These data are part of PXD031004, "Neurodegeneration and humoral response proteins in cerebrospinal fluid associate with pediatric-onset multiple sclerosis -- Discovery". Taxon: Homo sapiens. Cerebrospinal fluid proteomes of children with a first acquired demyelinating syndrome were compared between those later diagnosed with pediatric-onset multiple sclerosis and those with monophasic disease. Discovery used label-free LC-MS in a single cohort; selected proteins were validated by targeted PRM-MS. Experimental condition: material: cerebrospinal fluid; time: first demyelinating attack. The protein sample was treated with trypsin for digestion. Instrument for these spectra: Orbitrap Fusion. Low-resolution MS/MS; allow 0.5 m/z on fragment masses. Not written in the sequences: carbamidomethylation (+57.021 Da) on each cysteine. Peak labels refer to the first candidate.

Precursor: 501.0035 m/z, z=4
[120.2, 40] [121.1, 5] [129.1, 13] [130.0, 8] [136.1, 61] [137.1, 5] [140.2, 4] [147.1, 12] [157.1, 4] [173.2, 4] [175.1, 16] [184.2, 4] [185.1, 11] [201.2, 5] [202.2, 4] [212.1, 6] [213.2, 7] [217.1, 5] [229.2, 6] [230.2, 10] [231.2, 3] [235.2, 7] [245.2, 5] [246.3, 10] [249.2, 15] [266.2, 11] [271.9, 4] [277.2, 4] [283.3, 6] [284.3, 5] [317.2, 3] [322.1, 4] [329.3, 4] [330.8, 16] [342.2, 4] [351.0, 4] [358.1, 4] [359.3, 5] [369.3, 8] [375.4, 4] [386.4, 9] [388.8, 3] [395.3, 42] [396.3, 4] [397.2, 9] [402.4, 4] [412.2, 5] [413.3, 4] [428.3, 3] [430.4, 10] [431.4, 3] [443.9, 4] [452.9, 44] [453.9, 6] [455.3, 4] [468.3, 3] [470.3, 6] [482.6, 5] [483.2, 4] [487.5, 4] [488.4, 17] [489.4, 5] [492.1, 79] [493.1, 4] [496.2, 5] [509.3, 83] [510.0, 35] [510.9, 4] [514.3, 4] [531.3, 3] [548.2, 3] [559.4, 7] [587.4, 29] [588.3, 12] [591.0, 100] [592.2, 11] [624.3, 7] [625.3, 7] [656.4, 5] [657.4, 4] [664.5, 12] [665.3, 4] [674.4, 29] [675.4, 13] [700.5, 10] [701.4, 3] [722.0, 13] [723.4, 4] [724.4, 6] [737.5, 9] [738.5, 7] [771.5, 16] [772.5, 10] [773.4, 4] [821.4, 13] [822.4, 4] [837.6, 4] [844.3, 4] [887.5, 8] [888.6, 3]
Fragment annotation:
175.1	y1
375.4	y3
266.2	y4^2+
330.8	y5^2+
395.3	y6^2+
452.9	y7^2+
509.3	y8^2+
591.0	y9^2+
664.5	y10^2+
722.0	y11^2+
230.2	b2
317.2	b3
430.4	b4
559.4	b5
674.4	b6
821.4	b7
887.5	y7-NH3
120.2	Imm-F
136.1	Imm-Y
431.4	b4 isotope
675.4	b6 isotope
822.4	b7 isotope
888.6	y7-NH3 isotope
Putative IDs:
1) KTSLEDFYLDEERTVR - secure
Formula: C87H137N23O31 | Mass error: -0.1 ppm | Neutral mass: 1999.985 Da | Order taken from the database: K1-T2, T14-V15